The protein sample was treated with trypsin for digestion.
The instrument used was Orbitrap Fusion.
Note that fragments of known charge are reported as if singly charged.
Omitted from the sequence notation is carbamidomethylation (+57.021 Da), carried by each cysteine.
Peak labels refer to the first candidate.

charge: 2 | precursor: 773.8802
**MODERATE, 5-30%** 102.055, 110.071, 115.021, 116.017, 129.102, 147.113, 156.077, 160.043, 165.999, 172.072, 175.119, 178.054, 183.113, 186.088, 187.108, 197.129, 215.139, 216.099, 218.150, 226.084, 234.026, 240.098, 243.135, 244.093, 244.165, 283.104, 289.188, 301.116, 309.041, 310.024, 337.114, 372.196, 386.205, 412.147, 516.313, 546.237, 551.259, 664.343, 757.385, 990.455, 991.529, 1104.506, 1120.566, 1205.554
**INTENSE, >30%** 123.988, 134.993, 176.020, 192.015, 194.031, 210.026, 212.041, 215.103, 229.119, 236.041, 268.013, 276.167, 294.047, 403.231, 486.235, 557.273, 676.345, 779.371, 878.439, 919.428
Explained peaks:
mz,ion
175.119,y1
276.167,y2
676.345,y5
919.428,y8
990.455,y9
1104.506,y10
1205.554,y11
229.119,b2
Call: IDLTNAGADWVDTR
Confidence: 99%
Modified residues: none
Error: +2.3 ppm
Intensity explained: 15%
Bond coverage: 8 of 13
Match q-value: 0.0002
Observed mass: 1545.746 Da
Order not shown by the fragments: I1-D2, G7-D9, W10-D12